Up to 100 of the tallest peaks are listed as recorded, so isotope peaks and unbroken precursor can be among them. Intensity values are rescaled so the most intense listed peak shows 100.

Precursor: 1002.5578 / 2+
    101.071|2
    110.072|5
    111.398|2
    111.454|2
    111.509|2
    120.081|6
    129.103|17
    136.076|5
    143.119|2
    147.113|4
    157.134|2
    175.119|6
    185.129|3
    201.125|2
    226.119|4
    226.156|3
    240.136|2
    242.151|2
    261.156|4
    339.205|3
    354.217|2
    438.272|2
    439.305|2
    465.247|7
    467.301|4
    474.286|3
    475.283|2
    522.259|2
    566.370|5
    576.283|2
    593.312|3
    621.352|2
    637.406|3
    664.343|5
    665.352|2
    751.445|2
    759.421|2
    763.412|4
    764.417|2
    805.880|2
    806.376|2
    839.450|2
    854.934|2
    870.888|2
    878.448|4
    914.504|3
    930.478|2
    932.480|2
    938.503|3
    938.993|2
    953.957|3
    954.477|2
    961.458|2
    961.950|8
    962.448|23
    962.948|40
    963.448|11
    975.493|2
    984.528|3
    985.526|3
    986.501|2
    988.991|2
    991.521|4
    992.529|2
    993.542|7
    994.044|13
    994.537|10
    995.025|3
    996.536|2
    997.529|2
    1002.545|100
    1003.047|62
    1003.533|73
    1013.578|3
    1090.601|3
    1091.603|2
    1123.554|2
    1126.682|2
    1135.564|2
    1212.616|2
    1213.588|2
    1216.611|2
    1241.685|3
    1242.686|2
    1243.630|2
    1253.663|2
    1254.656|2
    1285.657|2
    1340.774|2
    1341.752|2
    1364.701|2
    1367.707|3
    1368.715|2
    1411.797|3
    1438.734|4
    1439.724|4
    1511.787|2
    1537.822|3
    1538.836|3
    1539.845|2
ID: KPQIVANYVLDVAQGFNK
Confidence: tentative
Lower-ranked matches: KPQLVANYVLDVAQGFNK [tentative]
Measured neutral mass: 2003.101 Da
Ion assignments (top candidate):
- immonium Q, 101.071
- immonium F, 120.081
- y1-H2O, 129.103
- immonium Y, 136.076
- y1, 147.113
- b2, 226.156
- y2, 261.156
- int PQI, 339.205
- b3, 354.217
- int PQIV, 438.272
- a4, 439.305
- y4, 465.247
- b4, 467.301
- b5, 566.370
- y5-NH3, 576.283
- y5, 593.312
- b11^2, 621.352
- b6, 637.406
- y6, 664.343
- y6+i, 665.352
- b7, 751.445
- y7, 763.412
- y7+i, 764.417
- y8, 878.448
- b8, 914.504
- y17^2, 938.503
- y9, 991.521
- y9+i, 992.529
- p-H2O^2, 993.542
- p-NH3^2, 994.044
- p-NH3^2+i, 994.537
- b9-NH3, 996.536
- b9, 1013.578
- y10, 1090.601
- y10+i, 1091.603
- b10, 1126.682
- b11, 1241.685
- b11+i, 1242.686
- y11, 1253.663
- y11+i, 1254.656
- b12, 1340.774
- y12, 1367.707
- y12+i, 1368.715
- b13, 1411.797
- y13, 1438.734
- y14, 1537.822
- y14+i, 1538.836
- y14+2i, 1539.845

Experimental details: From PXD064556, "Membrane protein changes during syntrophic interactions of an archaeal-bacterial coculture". Species listed for the study: Nitratidesulfovibrio vulgaris str. Hildenborough and Methanococcus maripaludis S2. Enzymatic digestion was performed using trypsin. The mass spectrometer used was Orbitrap Exploris 480, with HCD as the fragmentation method.